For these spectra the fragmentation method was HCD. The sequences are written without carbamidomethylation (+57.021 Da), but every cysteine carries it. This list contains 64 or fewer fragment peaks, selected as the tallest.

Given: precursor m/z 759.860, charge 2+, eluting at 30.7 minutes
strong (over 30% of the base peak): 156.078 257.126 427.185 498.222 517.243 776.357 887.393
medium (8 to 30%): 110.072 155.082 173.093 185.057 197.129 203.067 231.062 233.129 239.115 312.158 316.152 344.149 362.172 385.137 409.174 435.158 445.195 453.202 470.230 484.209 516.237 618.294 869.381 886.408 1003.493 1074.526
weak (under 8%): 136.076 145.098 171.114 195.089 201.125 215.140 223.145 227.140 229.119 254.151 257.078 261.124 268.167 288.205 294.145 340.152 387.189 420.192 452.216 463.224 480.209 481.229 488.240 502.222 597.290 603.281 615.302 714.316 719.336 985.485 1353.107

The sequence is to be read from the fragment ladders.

The 2+ precursor ion, m/z 759.860, has neutral mass 1517.705 Da.

The y ions, taken from the C-terminus, build up from water plus a proton (19.018):
y1 156.078: +137.060 = H
y2 257.126: +101.048 = T
y3 420.192: +163.066 = Y
y4 517.243: +97.051 = P
y5 618.294: +101.051 = T
y6 719.336: +101.042 = T
y7 776.357: +57.021 = G
y9 1003.493: +227.136 = maybe A + R, or L/I + N, or Q + V; order not shown
y10 1074.526: +71.033 = A
End of the y ladder to MH+: 444.19 = residues not identified by this step

Reading from the N-terminal end, the b series starts at a proton (1.007):
b2 231.062: +230.055 = a gap consistent with D + D
b3 344.149: +113.087 = L/I
b4 445.195: +101.046 = T
b5 516.237: +71.042 = A
b6 615.302: +99.065 = V

b 615.302 plus y 776.357 differs from the neutral mass plus two protons by 128.06 = Q

These singly charged ions give only part of the sequence: <230.055>LTAVQGTTPYTH. Mass does not tell L from I, so L stands for either.

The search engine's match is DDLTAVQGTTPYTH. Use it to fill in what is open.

230.055 Da is DD, whose residues add up to 230.054.
Its calculated mass is 1517.700 Da, and the precursor gives 1517.705.

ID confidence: 99%
Annotated peaks:
y1	156.078
y2	257.126
y3	420.192
y4	517.243
y5	618.294
y6	719.336
y7	776.357
y9	1003.493
y10	1074.526
b2	231.062
b3	344.149
b4	445.195
b5	516.237
b6	615.302
y2-H2O	239.115
y8-H2O	886.408
y8-NH3	887.393
y9-H2O	985.485
b4-H2O	427.185
b5-H2O	498.222
b6-H2O	597.290
a2	203.067
a3	316.152
a5	488.240
internal TA-CO	145.098
internal TA-H2O	155.082
internal AV	171.114
internal TA	173.093
internal LT-H2O	197.129
internal DL-CO	201.125
internal LT	215.140
internal DL	229.119
internal PY-CO	233.129
internal PY	261.124
internal TPY	362.172
internal TTPY	463.224
Imm-H	110.072
Imm-Y	136.076